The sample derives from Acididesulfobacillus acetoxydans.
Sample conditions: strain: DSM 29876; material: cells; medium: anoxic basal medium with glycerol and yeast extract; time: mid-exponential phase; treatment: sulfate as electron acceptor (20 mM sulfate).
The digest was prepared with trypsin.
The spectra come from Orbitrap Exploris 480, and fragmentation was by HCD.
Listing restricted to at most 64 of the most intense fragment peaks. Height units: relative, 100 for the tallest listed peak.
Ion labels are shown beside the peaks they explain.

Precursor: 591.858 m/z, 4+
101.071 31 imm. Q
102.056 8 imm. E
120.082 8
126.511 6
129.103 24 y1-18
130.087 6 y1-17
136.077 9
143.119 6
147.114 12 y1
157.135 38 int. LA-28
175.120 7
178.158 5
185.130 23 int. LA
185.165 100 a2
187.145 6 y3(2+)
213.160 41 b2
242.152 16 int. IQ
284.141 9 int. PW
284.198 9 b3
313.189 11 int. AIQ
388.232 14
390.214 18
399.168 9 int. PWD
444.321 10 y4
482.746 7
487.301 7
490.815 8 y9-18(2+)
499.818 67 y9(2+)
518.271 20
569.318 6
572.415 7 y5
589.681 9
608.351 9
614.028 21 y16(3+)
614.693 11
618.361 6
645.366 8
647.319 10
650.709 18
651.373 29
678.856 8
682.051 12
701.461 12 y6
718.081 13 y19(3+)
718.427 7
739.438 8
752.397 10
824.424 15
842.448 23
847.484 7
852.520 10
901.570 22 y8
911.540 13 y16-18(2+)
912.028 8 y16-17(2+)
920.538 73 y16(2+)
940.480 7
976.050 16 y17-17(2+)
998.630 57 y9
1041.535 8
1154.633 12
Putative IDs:
1. VLAIQPWDKTTLPSIEKAILK [firm]
Modified residues: none | Elemental formula: C111H186N26O30 | Calculated monoisotopic mass: 2363.3828 Da | Explained intensity: 66% | Backbone bonds with an ion: 10 of 20 | Order not fixed by the main ion series: V1-L2, I4-Q5, P6-L12, S14-I15